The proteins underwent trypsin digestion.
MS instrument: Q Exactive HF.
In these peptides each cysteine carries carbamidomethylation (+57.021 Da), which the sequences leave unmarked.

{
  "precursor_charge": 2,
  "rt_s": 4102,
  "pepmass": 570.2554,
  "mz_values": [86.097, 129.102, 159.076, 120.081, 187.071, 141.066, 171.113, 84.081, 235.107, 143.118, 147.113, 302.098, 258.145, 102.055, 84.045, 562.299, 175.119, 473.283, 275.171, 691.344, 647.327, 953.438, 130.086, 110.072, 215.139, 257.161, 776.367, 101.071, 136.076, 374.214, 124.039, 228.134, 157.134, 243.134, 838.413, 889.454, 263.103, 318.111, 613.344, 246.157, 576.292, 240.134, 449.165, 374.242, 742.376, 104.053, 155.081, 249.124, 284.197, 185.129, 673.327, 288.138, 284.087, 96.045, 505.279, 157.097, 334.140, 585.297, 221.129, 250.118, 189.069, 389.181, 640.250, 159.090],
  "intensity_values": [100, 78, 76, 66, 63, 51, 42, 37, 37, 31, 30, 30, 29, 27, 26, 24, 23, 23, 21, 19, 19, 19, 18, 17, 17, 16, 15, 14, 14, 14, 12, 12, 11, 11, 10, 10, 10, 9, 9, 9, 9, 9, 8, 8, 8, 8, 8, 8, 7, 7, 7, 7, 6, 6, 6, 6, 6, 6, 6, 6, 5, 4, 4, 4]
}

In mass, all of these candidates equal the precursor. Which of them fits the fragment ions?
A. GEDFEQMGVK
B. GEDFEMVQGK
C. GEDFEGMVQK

Candidate C. Matched b and y ions by option: 8 for A, 8 for B and 11 for C.

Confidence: 0.99
Interpreted peaks:
y1: 147.113
y2: 275.171
y3: 374.242
y4: 505.279
y5: 562.299
y6: 691.344
y7: 838.413
y8: 953.438
b2: 187.071
b3: 302.098
b4: 449.165
y1-H2O: 129.102
y1-NH3: 130.086
y2-H2O: 257.161
y2-NH3: 258.145
y6-H2O: 673.327
b3-H2O: 284.087
a2: 159.076
int. GMV: 288.138
int. EGM: 318.111
int. FEG: 334.140
E-H2O immonium: 84.045
K-NH3 immonium: 84.081
Q immonium: 101.071
E immonium: 102.055
M immonium: 104.053
F immonium: 120.081